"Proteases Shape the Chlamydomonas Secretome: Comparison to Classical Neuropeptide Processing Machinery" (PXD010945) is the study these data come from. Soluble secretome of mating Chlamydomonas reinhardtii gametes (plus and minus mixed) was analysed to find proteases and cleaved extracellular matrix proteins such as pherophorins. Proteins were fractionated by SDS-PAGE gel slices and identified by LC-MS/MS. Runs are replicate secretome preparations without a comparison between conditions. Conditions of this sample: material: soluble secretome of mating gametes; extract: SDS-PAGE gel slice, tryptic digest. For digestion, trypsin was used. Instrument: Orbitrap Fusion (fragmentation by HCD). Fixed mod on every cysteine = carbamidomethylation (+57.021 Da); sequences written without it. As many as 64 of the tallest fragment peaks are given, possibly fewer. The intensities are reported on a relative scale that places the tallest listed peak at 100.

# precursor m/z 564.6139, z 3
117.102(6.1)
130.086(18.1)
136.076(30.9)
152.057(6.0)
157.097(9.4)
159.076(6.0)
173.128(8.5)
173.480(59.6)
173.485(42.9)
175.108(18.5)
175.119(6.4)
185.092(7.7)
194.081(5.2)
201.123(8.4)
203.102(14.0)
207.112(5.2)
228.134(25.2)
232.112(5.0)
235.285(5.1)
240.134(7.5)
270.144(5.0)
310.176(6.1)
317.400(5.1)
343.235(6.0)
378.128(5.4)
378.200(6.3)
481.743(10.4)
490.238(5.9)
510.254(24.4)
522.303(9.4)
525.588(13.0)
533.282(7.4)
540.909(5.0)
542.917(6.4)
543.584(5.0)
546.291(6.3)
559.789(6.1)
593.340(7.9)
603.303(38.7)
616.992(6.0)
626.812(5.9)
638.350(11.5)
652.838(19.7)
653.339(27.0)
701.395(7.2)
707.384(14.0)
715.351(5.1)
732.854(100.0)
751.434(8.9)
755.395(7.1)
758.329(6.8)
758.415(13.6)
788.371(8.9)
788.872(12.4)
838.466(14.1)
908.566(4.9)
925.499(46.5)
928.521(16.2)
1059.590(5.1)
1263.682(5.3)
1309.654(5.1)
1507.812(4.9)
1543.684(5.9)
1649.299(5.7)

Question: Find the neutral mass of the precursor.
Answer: Subtract 1.00728 from the m/z and multiply the result by 3: 1690.820 Da.

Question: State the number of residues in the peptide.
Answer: 15 residues.

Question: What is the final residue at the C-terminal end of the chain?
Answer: R = arginine.

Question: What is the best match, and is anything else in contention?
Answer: VQCVSVGPGSFENRR (confident, 99%)

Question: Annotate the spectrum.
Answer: 175.119 y(1), 228.134 b(2), 481.743 y(8)++, 510.254 y(9)++, 559.789 y(10)++, 603.303 y(11)++, 652.838 y(12)++, 653.339 y(12)++ 13C, 732.854 y(13)++, 788.371 y(14)-NH3++, 788.872 y(14)-NH3++ 13C
Likely interfering peptide: TTSSLTNIYK (2+), giving 203.102 b(2), 310.176 y(2), 638.350 y(5), 751.434 y(6), 838.466 y(7), 925.499 y(8)